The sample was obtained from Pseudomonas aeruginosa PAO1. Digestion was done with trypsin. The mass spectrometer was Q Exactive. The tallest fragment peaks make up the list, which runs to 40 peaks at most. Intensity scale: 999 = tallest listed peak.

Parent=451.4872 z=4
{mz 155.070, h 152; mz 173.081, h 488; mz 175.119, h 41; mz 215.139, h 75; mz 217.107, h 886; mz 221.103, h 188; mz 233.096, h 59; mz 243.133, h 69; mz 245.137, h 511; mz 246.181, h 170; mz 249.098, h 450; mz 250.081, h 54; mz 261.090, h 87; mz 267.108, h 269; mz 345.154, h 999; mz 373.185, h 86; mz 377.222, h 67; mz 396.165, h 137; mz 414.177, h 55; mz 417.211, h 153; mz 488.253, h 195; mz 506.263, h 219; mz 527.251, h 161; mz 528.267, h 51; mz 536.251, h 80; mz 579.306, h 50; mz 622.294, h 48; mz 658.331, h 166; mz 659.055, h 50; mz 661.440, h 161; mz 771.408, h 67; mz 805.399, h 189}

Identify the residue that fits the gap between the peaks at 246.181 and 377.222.
Peak-to-peak difference 131.041; matches methionine (M), residue mass 131.040.

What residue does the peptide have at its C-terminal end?
Residue: lysine (K).

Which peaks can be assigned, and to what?
246.181 y2; 377.222 y3; 506.263 y4; 267.108 b2; 414.177 b3; 345.154 b6++; 536.251 b9++; 488.253 y4-H2O; 249.098 b2-H2O; 396.165 b3-H2O; 527.251 b9-H2O++; 215.139 internal-EL-CO; 233.096 internal-EM-CO; 243.133 internal-EL; 261.090 internal-EM

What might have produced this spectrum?
EHFFGARPELLEMVK (prob. 99%)

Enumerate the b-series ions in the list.
b2, b3, b6 and b9.

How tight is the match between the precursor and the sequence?
The mass error is +0.6 ppm, as the calculated m/z is 451.4869.

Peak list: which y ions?
y2, y3 and y4.